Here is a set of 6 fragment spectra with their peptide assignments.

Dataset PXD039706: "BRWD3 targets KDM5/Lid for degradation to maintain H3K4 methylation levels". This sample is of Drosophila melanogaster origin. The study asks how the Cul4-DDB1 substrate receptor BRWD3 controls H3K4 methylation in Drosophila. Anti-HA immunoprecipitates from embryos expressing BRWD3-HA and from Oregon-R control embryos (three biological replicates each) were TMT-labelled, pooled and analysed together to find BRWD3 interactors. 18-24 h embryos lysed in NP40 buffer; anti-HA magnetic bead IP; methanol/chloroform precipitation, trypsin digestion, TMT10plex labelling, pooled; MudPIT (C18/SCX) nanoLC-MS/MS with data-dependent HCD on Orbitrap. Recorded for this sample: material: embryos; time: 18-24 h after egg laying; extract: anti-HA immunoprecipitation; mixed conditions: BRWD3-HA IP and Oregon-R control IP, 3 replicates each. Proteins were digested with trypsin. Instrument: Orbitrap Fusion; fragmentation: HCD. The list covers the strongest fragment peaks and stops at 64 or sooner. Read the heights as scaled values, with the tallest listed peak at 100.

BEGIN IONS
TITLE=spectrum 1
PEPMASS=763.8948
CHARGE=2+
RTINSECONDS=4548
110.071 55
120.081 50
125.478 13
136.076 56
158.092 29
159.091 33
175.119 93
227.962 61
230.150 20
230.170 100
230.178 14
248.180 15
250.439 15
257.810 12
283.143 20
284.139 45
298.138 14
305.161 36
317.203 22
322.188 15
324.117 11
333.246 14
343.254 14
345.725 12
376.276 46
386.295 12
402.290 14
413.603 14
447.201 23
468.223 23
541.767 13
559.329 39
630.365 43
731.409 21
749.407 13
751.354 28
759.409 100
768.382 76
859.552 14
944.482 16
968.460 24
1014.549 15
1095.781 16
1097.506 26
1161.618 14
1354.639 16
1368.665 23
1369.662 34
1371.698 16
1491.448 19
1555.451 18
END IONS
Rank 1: [TMT6plex]-SIEAEPWYFR
Match probability: 99%
Monoisotopic mass: 1525.7768 Da
Bond coverage: 7 of 9
Observed mass: 1525.775 Da
Residues the ladder does not order: P6-Y8
Interpreted peaks: Imm-F = 120.081, Imm-Y = 136.076, y1-NH3 = 158.092, Imm-W = 159.091, y1 = 175.119, intact tag = 230.170, PW internal = 284.139, AEP internal = 298.138, y2-NH3 = 305.161, b1 = 317.203, y2 = 322.188, a2 = 402.290, PWY internal = 447.201, y3-NH3 = 468.223, b3 = 559.329, b4 = 630.365, a5 = 731.409, y5-NH3 = 751.354, b5 = 759.409, y5 = 768.382, y7 = 968.460, y8 = 1097.506

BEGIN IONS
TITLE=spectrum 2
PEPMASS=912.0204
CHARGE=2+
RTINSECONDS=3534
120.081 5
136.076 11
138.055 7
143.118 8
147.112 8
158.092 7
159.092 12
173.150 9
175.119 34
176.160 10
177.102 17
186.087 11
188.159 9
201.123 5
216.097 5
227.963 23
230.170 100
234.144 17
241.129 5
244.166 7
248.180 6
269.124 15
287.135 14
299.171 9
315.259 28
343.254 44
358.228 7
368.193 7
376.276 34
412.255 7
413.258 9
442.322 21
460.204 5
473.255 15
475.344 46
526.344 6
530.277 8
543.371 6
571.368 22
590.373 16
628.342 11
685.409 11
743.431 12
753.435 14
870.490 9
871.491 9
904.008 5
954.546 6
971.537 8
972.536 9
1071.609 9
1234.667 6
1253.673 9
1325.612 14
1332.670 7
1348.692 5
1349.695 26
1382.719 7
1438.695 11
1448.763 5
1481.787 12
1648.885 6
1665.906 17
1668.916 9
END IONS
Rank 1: [TMT6plex]-IVENGQTVYDVK[TMT6plex]
Match probability: 99%
Monoisotopic mass: 1822.0242 Da
Bond coverage: 10 of 11
Observed mass: 1822.026 Da
Residues the ladder does not order: G5-Q6
Interpreted peaks: Imm-Y = 136.076, intact tag = 230.170, GQT-H2O internal = 269.124, GQT internal = 287.135, a1 = 315.259, b1 = 343.254, y1 = 376.276, b2 = 442.322, y2 = 475.344, a3 = 543.371, b3 = 571.368, y3 = 590.373, b4 = 685.409, y4 = 753.435, b6 = 870.490, b6 isotope = 871.491, b7 = 971.537, b7 isotope = 972.536, y9-H2O = 1234.667, b10 = 1348.692

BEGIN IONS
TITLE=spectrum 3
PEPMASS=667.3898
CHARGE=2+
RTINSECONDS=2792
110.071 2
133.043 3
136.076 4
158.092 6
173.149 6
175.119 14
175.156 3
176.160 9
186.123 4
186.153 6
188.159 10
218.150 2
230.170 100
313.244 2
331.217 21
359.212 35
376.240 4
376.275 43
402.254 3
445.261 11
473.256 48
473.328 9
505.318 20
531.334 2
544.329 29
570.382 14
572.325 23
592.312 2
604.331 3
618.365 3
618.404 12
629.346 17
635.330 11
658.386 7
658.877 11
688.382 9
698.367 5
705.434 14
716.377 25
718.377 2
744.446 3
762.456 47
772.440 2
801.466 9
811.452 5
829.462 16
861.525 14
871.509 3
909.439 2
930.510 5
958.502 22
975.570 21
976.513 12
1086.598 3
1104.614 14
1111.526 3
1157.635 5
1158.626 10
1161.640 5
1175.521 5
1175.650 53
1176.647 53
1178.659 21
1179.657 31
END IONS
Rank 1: [TMT6plex]-ENVGSLEK[TMT6plex]
Match probability: 99%
Monoisotopic mass: 1332.7655 Da
Bond coverage: 7 of 7
Observed mass: 1332.765 Da
Residues the ladder does not order: none
Interpreted peaks: intact tag = 230.170, a1 = 331.217, b1 = 359.212, y1 = 376.275, a2 = 445.261, b2 = 473.256, y2 = 505.318, a3 = 544.329, b3 = 572.325, y3 = 618.404, b4 = 629.346, precursor-H2O++ = 658.386, precursor-NH3++ = 658.877, a5 = 688.382, b5-H2O = 698.367, y4 = 705.434, b5 = 716.377, y5-H2O = 744.446, y5 = 762.456, a6 = 801.466, b6-H2O = 811.452, b6 = 829.462, y6 = 861.525, a7 = 930.510, b7 = 958.502, y7 = 975.570

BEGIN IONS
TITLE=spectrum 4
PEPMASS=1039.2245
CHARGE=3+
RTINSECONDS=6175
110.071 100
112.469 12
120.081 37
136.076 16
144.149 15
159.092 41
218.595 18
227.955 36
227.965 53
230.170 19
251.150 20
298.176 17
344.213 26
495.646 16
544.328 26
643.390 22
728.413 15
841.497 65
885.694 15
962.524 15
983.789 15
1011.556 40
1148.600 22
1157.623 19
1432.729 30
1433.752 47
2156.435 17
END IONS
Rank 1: [TMT6plex]-NISPSLWEFEHLTALYLNDNQLLR
Match probability: 90%
Monoisotopic mass: 3114.6341 Da
Bond coverage: 7 of 23
Observed mass: 3114.652 Da
Residues the ladder does not order: I2-S3, P4-S5, W7-E10, H11-L15, Y16-D19, N20-R24
Interpreted peaks: Imm-H = 110.071, Imm-F = 120.081, Imm-Y = 136.076, Imm-W = 159.092, intact tag = 230.170, HL internal = 251.150, ISP internal = 298.176, b1 = 344.213, b3 = 544.328, y5 = 643.390, b5 = 728.413, b6 = 841.497, y9 = 1148.600, b10 = 1432.729

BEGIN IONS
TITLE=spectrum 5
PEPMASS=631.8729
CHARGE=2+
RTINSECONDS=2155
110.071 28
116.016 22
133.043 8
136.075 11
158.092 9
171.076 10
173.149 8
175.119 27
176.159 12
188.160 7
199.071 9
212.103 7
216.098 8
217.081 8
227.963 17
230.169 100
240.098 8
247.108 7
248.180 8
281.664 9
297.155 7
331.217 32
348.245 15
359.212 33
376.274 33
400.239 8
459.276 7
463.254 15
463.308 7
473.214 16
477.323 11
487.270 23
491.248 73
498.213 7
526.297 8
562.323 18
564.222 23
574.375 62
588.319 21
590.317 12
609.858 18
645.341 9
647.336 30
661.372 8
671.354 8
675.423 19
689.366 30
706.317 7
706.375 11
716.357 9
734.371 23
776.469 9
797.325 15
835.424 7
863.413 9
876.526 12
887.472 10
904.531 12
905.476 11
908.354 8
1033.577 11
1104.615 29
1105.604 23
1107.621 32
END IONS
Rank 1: [TMT6plex]-EQTTPTK[TMT6plex]
Match probability: 99%
Monoisotopic mass: 1261.7284 Da
Bond coverage: 6 of 6
Observed mass: 1261.731 Da
Residues the ladder does not order: none
Interpreted peaks: intact tag = 230.169, a1 = 331.217, b1 = 359.212, y1 = 376.274, a2 = 459.276, y2 = 477.323, b2 = 487.270, y3 = 574.375, b3 = 588.319, a4 = 661.372, b4-H2O = 671.354, y4 = 675.423, b4 = 689.366, y5 = 776.469, b6 = 887.472, y6 = 904.531

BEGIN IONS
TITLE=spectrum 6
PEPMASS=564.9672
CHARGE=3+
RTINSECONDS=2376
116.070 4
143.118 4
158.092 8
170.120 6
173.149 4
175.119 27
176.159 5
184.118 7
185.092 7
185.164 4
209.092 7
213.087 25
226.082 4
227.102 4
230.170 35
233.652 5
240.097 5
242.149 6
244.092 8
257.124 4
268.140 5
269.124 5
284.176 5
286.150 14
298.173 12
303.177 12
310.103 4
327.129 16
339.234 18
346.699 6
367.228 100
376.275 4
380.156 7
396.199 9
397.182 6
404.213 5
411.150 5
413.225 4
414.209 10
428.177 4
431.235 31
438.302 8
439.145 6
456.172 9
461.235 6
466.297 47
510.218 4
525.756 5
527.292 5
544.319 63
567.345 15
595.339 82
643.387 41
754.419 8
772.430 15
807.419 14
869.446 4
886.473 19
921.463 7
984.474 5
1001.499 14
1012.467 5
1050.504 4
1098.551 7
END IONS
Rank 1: [TMT6plex]-HVEPDNEVIQQR
Match probability: 99%
Monoisotopic mass: 1691.8794 Da
Bond coverage: 11 of 11
Observed mass: 1691.880 Da
Residues the ladder does not order: none
Interpreted peaks: y1-NH3 = 158.092, y1 = 175.119, b1++ = 184.118, PD-CO internal = 185.092, EP-H2O internal = 209.092, PD internal = 213.087, NE-H2O internal = 226.082, EP internal = 227.102, intact tag = 230.170, b2++ = 233.652, IQ internal = 242.149, NE internal = 244.092, QQ internal = 257.124, y2-NH3 = 286.150, b3++ = 298.173, y2 = 303.177, PDN internal = 327.129, a1 = 339.234, b4++ = 346.699, b1 = 367.228, b5++ = 404.213, y3-H2O = 413.225, y3-NH3 = 414.209, y3 = 431.235, a2 = 438.302, EPDN internal = 456.172, b6++ = 461.235, b2 = 466.297, b7++ = 525.756, y4-NH3 = 527.292, y4 = 544.319, a3 = 567.345, b3 = 595.339, y5 = 643.387, y6-H2O = 754.419, y6 = 772.430, b5 = 807.419, y7-NH3 = 869.446, y7 = 886.473, b6 = 921.463, y8-NH3 = 984.474, y8 = 1001.499, b7 = 1050.504, y9 = 1098.551